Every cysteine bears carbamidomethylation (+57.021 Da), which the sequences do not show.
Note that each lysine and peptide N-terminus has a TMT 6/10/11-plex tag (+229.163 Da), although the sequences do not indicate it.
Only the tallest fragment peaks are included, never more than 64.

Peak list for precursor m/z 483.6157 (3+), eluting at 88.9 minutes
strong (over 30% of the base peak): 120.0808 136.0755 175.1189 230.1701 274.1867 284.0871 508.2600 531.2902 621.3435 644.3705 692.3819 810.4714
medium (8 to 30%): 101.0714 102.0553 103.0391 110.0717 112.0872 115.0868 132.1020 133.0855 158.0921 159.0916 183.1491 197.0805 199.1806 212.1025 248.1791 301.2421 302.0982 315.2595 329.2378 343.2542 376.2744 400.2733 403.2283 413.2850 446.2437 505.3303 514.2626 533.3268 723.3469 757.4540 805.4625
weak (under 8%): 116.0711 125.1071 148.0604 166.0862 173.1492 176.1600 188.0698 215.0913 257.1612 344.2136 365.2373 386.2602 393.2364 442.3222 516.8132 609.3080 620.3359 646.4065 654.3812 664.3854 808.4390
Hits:
* YDIALIQEVR [secure, 99%]
PTMs: only the fixed ones | Monoisotopic mass: 1447.8238 Da | Precursor error: +1.0 ppm | Share of listed intensity explained: 53% | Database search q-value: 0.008 | From protein: Deoxyribonuclease-1 (DNASE1, Q4AEE3) | Position in protein: 54-63 | Neutral mass: 1447.825 Da
Assignments:
| m/z | ion |
|---|---|
| 101.07 | immonium Q |
| 102.06 | immonium E |
| 112.09 | immonium R-NH3 |
| 136.08 | immonium Y |
| 158.09 | y1-NH3 |
| 175.12 | y1 |
| 230.17 | cleaved tag |
| 257.16 | y2-NH3 |
| 274.19 | y2 |
| 365.24 | a1 |
| 393.24 | b1 |
| 403.23 | y3 |
| 508.26 | b2 |
| 514.26 | y4-NH3 |
| 531.29 | y4 |
| 621.34 | b3 |
| 644.37 | y5 |
| 664.39 | a4 |
| 692.38 | b4 |
| 757.45 | y6 |
| 805.46 | b5 |

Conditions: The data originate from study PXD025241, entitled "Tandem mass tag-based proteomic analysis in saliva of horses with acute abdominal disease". The analysed material came from Equus caballus. Sample details: material: saliva; mixed conditions: acute abdominal disease and healthy horses with pooled internal standard. Peptides were generated by digestion with trypsin. Run on Q Exactive Plus.